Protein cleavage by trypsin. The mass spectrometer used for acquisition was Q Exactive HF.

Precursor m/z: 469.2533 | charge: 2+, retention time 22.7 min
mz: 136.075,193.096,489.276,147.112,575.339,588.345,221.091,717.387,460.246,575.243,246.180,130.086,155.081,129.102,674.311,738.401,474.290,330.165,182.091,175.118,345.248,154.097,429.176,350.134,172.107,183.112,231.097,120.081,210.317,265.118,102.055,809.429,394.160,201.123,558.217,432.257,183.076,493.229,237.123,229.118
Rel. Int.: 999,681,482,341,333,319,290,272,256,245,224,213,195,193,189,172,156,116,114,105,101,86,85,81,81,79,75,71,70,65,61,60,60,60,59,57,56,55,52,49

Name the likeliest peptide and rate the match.
QAYTEVVK, almost certain, 99%

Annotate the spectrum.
[(136.075, "imm(Y)"), (147.112, "y(1)"), (575.339, "y(5)"), (460.246, "prec-H2O(2+)"), (575.243, "b(5)-H2O"), (246.180, "y(2)"), (130.086, "y(1)-NH3"), (129.102, "y(1)-H2O"), (674.311, "b(6)-H2O"), (738.401, "y(6)"), (474.290, "y(4)"), (330.165, "internal TEV"), (182.091, "b(2)-H2O"), (345.248, "y(3)"), (172.107, "a(2)"), (231.097, "internal TE"), (265.118, "internal YT"), (102.055, "imm(E)"), (809.429, "y(7)"), (394.160, "internal YTE"), (201.123, "internal EV-CO"), (183.076, "b(2)-NH3"), (493.229, "internal YTEV"), (237.123, "internal YT-CO"), (229.118, "internal EV")]
Likely co-fragmented peptide: GYEVGGTVR/2 at m/z 469.24, with y(1) 175.118, b(2) 221.091, b(3) 350.134, y(4) 432.257, y(5) 489.276, y(6) 588.345, y(7) 717.387